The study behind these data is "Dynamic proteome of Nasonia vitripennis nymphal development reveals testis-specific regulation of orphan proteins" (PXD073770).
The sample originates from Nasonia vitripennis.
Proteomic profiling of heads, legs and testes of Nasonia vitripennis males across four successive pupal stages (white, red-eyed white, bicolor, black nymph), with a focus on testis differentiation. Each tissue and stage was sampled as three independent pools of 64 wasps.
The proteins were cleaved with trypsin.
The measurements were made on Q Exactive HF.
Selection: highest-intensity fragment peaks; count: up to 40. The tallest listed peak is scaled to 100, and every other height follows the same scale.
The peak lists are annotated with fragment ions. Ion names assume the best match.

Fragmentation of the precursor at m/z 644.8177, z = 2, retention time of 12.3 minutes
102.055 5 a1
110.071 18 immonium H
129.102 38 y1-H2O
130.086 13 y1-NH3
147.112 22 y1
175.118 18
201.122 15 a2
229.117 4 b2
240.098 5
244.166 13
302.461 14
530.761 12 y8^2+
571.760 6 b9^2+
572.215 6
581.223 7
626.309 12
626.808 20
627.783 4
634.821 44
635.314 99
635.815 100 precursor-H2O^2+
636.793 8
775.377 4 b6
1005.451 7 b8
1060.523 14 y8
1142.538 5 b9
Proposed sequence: EVNEFRETHK (90%)
Modifications: none; Theoretical neutral mass: 1287.6208 Da; Error: +0.1 ppm; Intensity explained: 51%; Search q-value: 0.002; Protein: RNA helicase (100119520, A0A7M7QJ42); Position in protein: 128-137; Species: Nasonia vitripennis; Neutral mass: 1287.621 Da; Stretches of unproven order: E1-V2, N3-R6, E7-T8